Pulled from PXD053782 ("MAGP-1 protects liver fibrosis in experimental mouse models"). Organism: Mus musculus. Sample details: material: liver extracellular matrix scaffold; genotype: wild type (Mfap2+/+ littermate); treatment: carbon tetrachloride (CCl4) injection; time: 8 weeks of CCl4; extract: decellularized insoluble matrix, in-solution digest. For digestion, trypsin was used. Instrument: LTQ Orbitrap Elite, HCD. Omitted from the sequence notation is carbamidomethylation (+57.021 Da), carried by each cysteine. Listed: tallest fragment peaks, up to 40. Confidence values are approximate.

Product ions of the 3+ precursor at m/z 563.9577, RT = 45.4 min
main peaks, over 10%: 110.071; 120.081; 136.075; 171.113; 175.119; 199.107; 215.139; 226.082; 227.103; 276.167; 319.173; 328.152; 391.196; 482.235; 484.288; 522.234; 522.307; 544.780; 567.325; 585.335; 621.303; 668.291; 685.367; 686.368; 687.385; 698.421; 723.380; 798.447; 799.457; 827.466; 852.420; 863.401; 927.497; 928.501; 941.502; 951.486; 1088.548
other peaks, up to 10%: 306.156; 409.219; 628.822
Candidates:
  IRVDTLENQVMDTR 99%
Formula: C69H120N22O25S
Monoisotopic mass: 1688.8516 Da
Error: -0.2 ppm
Matched intensity: 42%
Bond coverage: 10 of 13
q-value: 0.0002
From protein: Glutathione S-transferase Mu 3 (Gstm3, P19639)
Location: 95-108
Neutral mass: 1688.851 Da
Residues the ladder does not order: I1-D4
Peak identities: y1 (175.119), y2 (276.167), y3 (391.196), y4 (522.234), y5 (621.303), y7 (863.401), b4 (484.288), b5 (585.335), b6 (698.421), b7 (827.466), b8 (941.502), b5-H2O (567.325), int. TL (215.139)
Looks chimeric with: TPEIYLAYR (2+), giving b2 (199.107), b3 (328.152), y3 (409.219), y4 (522.307), y5 (685.367), y6 (798.447), y7 (927.497), b8 (951.486)